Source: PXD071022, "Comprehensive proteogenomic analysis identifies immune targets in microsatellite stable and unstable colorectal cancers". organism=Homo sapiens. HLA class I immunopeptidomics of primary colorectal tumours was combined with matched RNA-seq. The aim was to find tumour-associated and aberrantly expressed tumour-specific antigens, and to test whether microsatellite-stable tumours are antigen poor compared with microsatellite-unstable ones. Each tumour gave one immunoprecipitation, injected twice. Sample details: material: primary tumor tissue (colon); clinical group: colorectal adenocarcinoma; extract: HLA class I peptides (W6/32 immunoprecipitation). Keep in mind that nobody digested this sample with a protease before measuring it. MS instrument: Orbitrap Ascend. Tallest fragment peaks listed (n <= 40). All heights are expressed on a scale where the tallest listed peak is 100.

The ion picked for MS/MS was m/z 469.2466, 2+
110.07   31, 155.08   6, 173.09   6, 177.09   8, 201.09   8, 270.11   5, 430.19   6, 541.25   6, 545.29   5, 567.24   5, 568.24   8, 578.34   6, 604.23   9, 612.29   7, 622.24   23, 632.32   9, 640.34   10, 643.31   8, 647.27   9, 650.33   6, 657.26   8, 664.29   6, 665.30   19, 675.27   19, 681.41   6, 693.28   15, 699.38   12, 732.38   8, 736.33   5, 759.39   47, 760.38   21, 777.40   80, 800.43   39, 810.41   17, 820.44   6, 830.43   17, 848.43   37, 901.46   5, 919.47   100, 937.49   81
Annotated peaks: 430.19 [y5], 699.38 [y7 +RL], 800.43 [y8 +T], 777.40 [b7], 848.43 [b8 +A], 759.39 [b7-H2O], 760.38 [b7-NH3], 830.43 [b8-H2O], 820.44 [a8], 937.49 [prec], 270.11 [internal-PGD], 110.07 [imm H]
Putative IDs:
1. HTRLPGDAA (0.99)
Modifications: none | Calculated monoisotopic mass: 936.4777 Da | Backbone bonds with an ion: 5 of 8 | Precursor neutral mass: 936.479 Da | Residues the ladder does not order: R3-L4, P5-D7